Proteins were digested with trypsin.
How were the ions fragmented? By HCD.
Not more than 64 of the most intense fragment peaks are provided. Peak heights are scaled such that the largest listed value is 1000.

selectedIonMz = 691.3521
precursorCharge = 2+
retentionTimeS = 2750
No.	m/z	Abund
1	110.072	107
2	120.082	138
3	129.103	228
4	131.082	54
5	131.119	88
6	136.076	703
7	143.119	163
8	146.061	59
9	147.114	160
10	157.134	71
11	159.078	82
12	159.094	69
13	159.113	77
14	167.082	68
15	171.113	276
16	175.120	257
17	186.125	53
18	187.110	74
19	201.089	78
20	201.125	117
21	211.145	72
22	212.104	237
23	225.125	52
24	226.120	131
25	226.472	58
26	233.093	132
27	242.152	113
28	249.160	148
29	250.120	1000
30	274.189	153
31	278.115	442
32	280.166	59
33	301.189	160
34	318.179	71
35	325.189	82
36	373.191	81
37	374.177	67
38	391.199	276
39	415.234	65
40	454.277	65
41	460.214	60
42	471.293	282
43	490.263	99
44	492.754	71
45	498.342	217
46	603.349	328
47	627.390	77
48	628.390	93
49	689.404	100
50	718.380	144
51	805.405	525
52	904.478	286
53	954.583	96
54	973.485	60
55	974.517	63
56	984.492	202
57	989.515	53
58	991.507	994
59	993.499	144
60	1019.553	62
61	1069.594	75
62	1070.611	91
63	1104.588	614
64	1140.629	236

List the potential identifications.
NYLSVSDISEVR
Est. probability: 99%
Other possibilities: nothing close

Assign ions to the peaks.
136.076 = immonium Y, 159.113 = SV-28 internal, 175.120 = y1, 187.110 = SV internal, 201.125 = LS internal, 250.120 = a2, 274.189 = y2, 278.115 = b2, 373.191 = b3-18, 374.177 = b3-17, 391.199 = b3, 490.263 = y4, 603.349 = y5, 718.380 = y6, 805.405 = y7, 904.478 = y8, 991.507 = y9, 1104.588 = y10

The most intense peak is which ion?
Ion a2 is the peak at m/z 250.120: the first 2 residues (NY), charge 1+, minus CO.

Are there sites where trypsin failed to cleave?
None.

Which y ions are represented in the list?
y1, y2, y4, y5, y6, y7, y8, y9 and y10.